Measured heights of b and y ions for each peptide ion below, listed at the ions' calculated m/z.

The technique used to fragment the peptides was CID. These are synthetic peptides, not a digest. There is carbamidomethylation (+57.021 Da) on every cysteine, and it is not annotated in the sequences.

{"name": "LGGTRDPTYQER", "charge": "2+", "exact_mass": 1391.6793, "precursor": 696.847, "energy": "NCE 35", "mz_values": [228.134, 304.162, 329.182, 397.196, 399.709, 432.220, 481.241, 485.283, 532.760, 545.270, 583.283, 595.283, 600.310, 609.791, 611.794, 640.305, 793.384, 798.410, 908.411, 961.474, 1064.512, 1089.532, 1165.560, 1218.575, 1222.581], "intensity_values": [1, 4, 5, 13, 1, 21, 5, 49, 9, 6, 61, 24, 877, 6, 21, 7, 1000, 21, 84, 55, 1, 47, 1, 113, 1], "assignment": ["b3", "y2", "b4", "y6++", "b8++", "y3", "b9++", "b5", "y8++", "b10++", "y9++", "y4", "b6", "b11++", "y10++", "y11++", "y6", "b8", "y7", "b9", "y8", "b10", "y9", "b11", "y10"]}

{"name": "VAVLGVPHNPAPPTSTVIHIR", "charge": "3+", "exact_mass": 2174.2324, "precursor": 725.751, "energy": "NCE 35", "mz_values": [213.135, 269.677, 270.181, 288.203, 319.211, 383.265, 387.237, 413.251, 425.262, 440.287, 444.259, 512.301, 528.303, 538.346, 539.355, 560.827, 576.830, 596.346, 625.356, 636.408, 637.414, 644.872, 719.396, 738.462, 769.920, 770.423, 773.467, 818.950, 819.454, 825.494, 868.484, 875.996, 887.510, 896.995, 926.542, 944.526, 953.536, 984.562, 1001.068, 1023.595, 1038.589, 1055.600, 1120.647, 1152.652, 1191.684, 1249.705, 1288.737, 1350.753, 1402.780, 1636.892, 1637.901, 1750.985], "intensity_values": [3, 6, 30, 5, 3, 32, 11, 20, 18, 34, 12, 33, 90, 43, 78, 1000, 40, 18, 38, 90, 41, 60, 20, 22, 21, 40, 31, 406, 406, 28, 80, 43, 59, 335, 33, 41, 164, 15, 32, 92, 13, 320, 148, 6, 7, 3, 7, 2, 1, 1, 1, 1], "assignment": ["y3++", "y4++", "b3", "y2", "y5++", "b4", "b8++", "y7++", "y3", "b5", "b9++", "y9++", "b11++", "y4", "b6", "y10++", "b12++", "y11++", "b13++", "b7", "y5", "y12++", "b15++", "y6", "b16++", "y14++", "b8", "y15++", "b17++", "y7", "y16++", "b18++", "b9", "y17++", "y8", "b19++", "y18++", "b10", "b20++", "y9", "y20++", "b11", "y10", "b12", "y11", "b13", "y12", "b14", "y13", "y15", "b17", "b18"]}

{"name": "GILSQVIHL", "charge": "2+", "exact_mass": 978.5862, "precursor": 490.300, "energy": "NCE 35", "mz_values": [171.113, 241.160, 269.161, 284.197, 305.190, 348.706, 371.229, 382.245, 405.248, 424.753, 461.790, 481.313, 499.287, 598.356, 609.372, 696.404, 711.440, 809.488, 848.499], "intensity_values": [152, 1, 486, 236, 6, 3, 136, 236, 1000, 293, 5, 724, 47, 166, 204, 810, 420, 613, 113], "assignment": ["b2", "y4++", "y2", "b3", "y5++", "y6++", "b4", "y3", "y7++", "b8++", "y8++", "y4", "b5", "b6", "y5", "y6", "b7", "y7", "b8"]}

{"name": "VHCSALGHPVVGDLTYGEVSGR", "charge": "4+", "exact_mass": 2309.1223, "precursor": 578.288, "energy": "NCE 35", "mz_values": [175.119, 199.086, 232.140, 237.135, 274.145, 288.138, 302.656, 319.172, 320.489, 353.512, 363.174, 384.188, 386.534, 397.165, 418.241, 431.703, 434.712, 443.884, 481.578, 484.197, 491.254, 515.261, 529.271, 529.764, 547.283, 548.278, 548.767, 555.234, 569.615, 585.972, 588.623, 604.305, 607.809, 609.651, 631.637, 638.662, 664.660, 668.318, 676.346, 692.006, 693.670, 721.864, 724.873, 737.692, 767.368, 772.388, 793.402, 853.920, 862.399, 868.416, 878.455, 882.430, 946.952, 957.489, 959.452, 996.486, 1157.588], "intensity_values": [5, 8, 129, 20, 37, 10, 65, 274, 40, 11, 5, 438, 9, 39, 385, 54, 89, 21, 20, 33, 50, 438, 80, 80, 247, 78, 78, 21, 246, 24, 240, 702, 21, 10, 376, 9, 845, 17, 47, 32, 818, 344, 5, 31, 272, 1000, 32, 265, 15, 14, 4, 149, 141, 3, 6, 3, 5], "assignment": ["y1", "b3++", "y2", "b2", "y5++", "b8+++", "y6++", "y3", "b9+++", "b10+++", "b7++", "y7++", "b11+++", "b3", "y4", "b8++", "y8++", "b13+++", "b14+++", "b4", "y9++", "b15+++", "y15+++", "b10++", "y5", "y16+++", "y10++", "b5", "b16+++", "y17+++", "b17+++", "y6", "b12++", "y18+++", "b18+++", "y19+++", "b19+++", "b6", "y13++", "y20+++", "b20+++", "b14++", "y14++", "y21+++", "y7", "b15++", "y15++", "b16++", "b8", "y8", "y17++", "b17++", "b18++", "y19++", "b9", "b19++", "b11"]}

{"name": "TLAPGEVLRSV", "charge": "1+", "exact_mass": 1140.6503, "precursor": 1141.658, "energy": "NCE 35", "mz_values": [361.219, 383.229, 440.250, 474.303, 569.293, 573.372, 668.361, 702.414, 759.436, 781.445, 856.489, 927.526, 937.547, 1024.579, 1040.610], "intensity_values": [41, 358, 14, 180, 57, 698, 126, 57, 39, 83, 815, 343, 1000, 423, 196], "assignment": ["y3", "b4", "b5", "y4", "b6", "y5", "b7", "y6", "y7", "b8", "y8", "y9", "b9", "b10", "y10"]}

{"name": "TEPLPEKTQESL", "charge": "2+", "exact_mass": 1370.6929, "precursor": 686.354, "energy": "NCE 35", "mz_values": [219.134, 231.098, 328.150, 348.177, 353.193, 398.216, 441.234, 466.240, 476.235, 512.769, 522.782, 538.287, 571.309, 577.283, 577.290, 620.806, 635.830, 667.330, 705.378, 795.425, 834.420, 896.472, 931.473, 1024.531, 1044.557, 1141.610, 1153.573, 1240.606], "intensity_values": [8, 25, 13, 5, 1, 1, 78, 119, 4, 2, 5, 3, 1000, 32, 32, 54, 4, 7, 12, 6, 6, 9, 417, 20, 9, 80, 31, 1], "assignment": ["y2", "b2", "b3", "y3", "y6++", "b7++", "b4", "y8++", "y4", "b9++", "y9++", "b5", "y10++", "y5", "b10++", "b11++", "y11++", "b6", "y6", "b7", "y7", "b8", "y8", "b9", "y9", "y10", "b10", "b11"]}

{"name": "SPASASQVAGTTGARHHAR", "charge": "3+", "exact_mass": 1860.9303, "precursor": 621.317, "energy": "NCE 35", "mz_values": [175.119, 185.092, 246.156, 256.129, 338.691, 343.161, 374.210, 383.215, 402.720, 414.198, 453.244, 501.230, 503.768, 520.274, 532.279, 567.797, 617.332, 629.289, 676.375, 681.361, 724.877, 728.357, 740.369, 747.412, 760.395, 799.394, 803.911, 804.434, 839.430, 844.417, 856.416, 887.956, 905.481, 957.464, 1006.529, 1058.511, 1063.550, 1115.533], "intensity_values": [5, 27, 9, 126, 15, 81, 7, 1, 16, 84, 30, 28, 22, 74, 203, 433, 19, 28, 26, 349, 1000, 79, 10, 5, 731, 38, 979, 979, 886, 67, 4, 39, 10, 11, 3, 8, 2, 1], "assignment": ["y1", "b2", "y2", "b3", "y5++", "b4", "y6++", "y3", "y7++", "b5", "y8++", "b6", "y9++", "y4", "y10++", "y11++", "y12++", "b7", "y5", "y13++", "y14++", "b8", "b16++", "y6", "y15++", "b9", "y16++", "y7", "y17++", "b18++", "b10", "y18++", "y8", "b11", "y9", "b12", "y10", "b13"]}

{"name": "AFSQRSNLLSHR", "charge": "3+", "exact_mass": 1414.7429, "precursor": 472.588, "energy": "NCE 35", "mz_values": [175.119, 200.109, 219.113, 256.651, 295.656, 306.145, 312.178, 313.193, 339.172, 370.214, 396.193, 399.210, 434.203, 452.735, 491.781, 509.277, 512.294, 552.793, 555.810, 590.305, 599.326, 621.323, 625.378, 672.860, 677.337, 739.421, 791.379, 826.453, 904.464, 1017.548, 1104.580], "intensity_values": [11, 8, 77, 18, 6, 6, 20, 17, 3, 17, 10, 195, 4, 101, 29, 45, 129, 8, 54, 56, 1000, 16, 21, 43, 7, 4, 20, 3, 26, 2, 1], "assignment": ["y1", "y3++", "b2", "y4++", "b5++", "b3", "y2", "y5++", "b6++", "y6++", "b7++", "y3", "b4", "b8++", "y8++", "b9++", "y4", "b10++", "y9++", "b5", "y10++", "b11++", "y5", "y11++", "b6", "y6", "b7", "y7", "b8", "b9", "b10"]}

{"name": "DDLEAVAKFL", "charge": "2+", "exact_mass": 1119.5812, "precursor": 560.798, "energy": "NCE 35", "mz_values": [231.061, 279.170, 289.189, 344.145, 389.229, 407.265, 421.716, 445.771, 473.188, 478.302, 495.251, 503.284, 544.225, 577.371, 643.293, 648.408, 714.330, 777.451, 842.425, 890.535, 989.494, 1005.562], "intensity_values": [19, 825, 3, 30, 11, 168, 164, 47, 130, 277, 281, 53, 144, 130, 403, 192, 539, 114, 1000, 32, 501, 1], "assignment": ["b2", "y2", "y5++", "b3", "y7++", "y3", "b8++", "y8++", "b4", "y4", "b9++", "y9++", "b5", "y5", "b6", "y6", "b7", "y7", "b8", "y8", "b9", "y9"]}